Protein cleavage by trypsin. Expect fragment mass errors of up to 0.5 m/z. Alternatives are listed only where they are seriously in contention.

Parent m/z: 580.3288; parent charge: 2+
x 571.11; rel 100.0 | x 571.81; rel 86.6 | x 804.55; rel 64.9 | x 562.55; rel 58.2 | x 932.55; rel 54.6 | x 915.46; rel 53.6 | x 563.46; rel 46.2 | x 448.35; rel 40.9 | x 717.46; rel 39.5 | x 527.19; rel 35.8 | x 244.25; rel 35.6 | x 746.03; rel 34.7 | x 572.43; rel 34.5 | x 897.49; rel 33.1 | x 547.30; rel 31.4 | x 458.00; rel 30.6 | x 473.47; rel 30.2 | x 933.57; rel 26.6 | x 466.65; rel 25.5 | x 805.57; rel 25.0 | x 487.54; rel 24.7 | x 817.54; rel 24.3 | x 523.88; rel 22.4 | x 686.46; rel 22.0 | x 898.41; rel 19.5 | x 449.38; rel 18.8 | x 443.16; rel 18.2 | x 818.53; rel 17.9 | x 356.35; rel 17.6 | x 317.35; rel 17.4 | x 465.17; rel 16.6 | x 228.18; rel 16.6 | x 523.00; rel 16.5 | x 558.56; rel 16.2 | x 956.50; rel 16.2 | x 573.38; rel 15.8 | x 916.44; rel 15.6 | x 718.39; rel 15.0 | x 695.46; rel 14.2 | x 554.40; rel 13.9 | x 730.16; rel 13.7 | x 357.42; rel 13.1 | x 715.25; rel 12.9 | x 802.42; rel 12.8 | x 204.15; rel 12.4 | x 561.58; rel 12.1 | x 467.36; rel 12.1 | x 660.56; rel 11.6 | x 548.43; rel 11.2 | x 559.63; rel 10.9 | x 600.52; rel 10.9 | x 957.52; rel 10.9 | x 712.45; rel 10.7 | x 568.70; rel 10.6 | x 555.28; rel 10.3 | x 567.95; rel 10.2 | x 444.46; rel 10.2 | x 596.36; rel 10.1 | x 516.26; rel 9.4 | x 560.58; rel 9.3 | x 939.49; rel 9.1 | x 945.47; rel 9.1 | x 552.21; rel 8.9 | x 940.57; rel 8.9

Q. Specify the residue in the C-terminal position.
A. Lysine, i.e. K.

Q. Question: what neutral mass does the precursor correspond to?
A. Take the m/z, subtract 1.00728, multiply what remains by 2, and you get 1158.643 Da.

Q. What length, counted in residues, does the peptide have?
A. Residues: 11.

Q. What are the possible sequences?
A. LNQSGLVMLGK, 99%

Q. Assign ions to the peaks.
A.
parent-H2O++: 571.11
y8: 804.55
y9: 932.55
y4: 448.35
y7: 717.46
y5: 547.30
y9 isotope: 933.57
y8 isotope: 805.57
y10++: 523.88
b4: 443.16
b3: 356.35
y3: 317.35
b2: 228.18
b9: 956.50
y7 isotope: 718.39
b7-NH3: 695.46
y2: 204.15
y6: 660.56
y5 isotope: 548.43
b9 isotope: 957.52
b7: 712.45
b6-NH3: 596.36
b9-NH3: 939.49